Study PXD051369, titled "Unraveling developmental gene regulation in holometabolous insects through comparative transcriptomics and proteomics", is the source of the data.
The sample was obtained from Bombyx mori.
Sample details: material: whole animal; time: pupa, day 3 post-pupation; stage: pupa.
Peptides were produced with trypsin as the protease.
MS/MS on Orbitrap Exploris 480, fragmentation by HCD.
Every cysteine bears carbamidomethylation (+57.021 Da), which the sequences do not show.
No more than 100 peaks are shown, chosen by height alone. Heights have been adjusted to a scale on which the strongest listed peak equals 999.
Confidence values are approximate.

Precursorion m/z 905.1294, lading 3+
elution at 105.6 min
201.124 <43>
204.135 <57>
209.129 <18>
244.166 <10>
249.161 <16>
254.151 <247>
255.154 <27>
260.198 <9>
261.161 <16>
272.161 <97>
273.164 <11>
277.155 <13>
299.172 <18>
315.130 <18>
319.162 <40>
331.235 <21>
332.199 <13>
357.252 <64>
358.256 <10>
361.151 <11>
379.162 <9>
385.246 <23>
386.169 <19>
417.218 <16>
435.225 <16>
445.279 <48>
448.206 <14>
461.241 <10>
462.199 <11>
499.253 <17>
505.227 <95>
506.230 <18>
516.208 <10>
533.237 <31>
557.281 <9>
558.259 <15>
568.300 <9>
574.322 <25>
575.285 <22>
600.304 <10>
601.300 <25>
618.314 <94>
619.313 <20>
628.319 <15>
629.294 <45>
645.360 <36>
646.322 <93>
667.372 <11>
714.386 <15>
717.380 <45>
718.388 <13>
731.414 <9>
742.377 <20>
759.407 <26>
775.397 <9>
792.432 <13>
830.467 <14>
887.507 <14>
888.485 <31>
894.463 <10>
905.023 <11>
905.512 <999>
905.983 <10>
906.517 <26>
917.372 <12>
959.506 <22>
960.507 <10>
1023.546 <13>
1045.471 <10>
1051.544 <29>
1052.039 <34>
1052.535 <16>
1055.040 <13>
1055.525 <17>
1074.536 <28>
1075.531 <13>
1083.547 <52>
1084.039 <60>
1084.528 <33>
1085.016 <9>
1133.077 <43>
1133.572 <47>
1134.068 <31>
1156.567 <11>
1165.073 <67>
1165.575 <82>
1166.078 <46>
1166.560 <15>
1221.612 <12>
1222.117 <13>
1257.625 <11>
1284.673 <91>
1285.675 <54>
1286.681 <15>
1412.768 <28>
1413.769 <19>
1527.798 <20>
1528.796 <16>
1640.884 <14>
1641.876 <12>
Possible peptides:
1) LSAIYGGTYM(ox)LDKPIDEIVLGEDGK [near certain, 99%]
Modifications: oxidation on M10
Chemical formula: C121H193N27O41S
Calculated mass: 2712.3568 Da
Error: +3.5 ppm
Intensity explained: 49%
Bonds covered: 18 of 24
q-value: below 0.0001
Neutral mass: 2712.366 Da
Order not shown by the fragments: L1-S2, G6-Y9, P14-I15, G24-K25
Fragment annotation: 254.151 b3-H2O, 272.161 b3, 505.227 y5, 618.314 y6, 1284.673 y12, 1165.575 y21 2+ iso1, 1165.073 y21 2+, 357.252 a4, 204.135 y2, 1285.675 y12 iso1, 1083.547 y20 2+, 1133.572 y21-CH4SO 2+ iso1, 1166.078 y21 2+ iso2, 717.380 y7, 1133.077 y21-CH4SO 2+, 201.124 b2, 319.162 y3, 1052.039 y20-CH4SO 2+ iso1, 1134.068 y21-CH4SO 2+ iso2, 1051.544 y20-CH4SO 2+, 1074.536 y10, 1412.768 y13, 255.154 b3-H2O iso1, 385.246 b4, 959.506 y9, 1527.798 y14, 619.313 y6 iso1, 1413.769 y13 iso1, 506.230 y5 iso1, 249.161 internal IY-CO, 435.225 internal SAIY, 1528.796 y14 iso1, 1052.535 y20-CH4SO 2+ iso2, 1286.681 y12 iso2, 830.467 y8, 448.206 y4, 1640.884 y15, 1075.531 y10 iso1, 1222.117 y22 2+ iso1, 718.388 y7 iso1, 277.155 internal IY, 1221.612 y22 2+, 1641.876 y15 iso1, 273.164 b3 iso1, 667.372 internal PIDEIV, 894.463 y16 2+, 600.304 y6-H2O, 358.256 a4 iso1, 960.507 y9 iso1, 244.166 a3, 568.300 internal PIDEI, 379.162 internal YGGT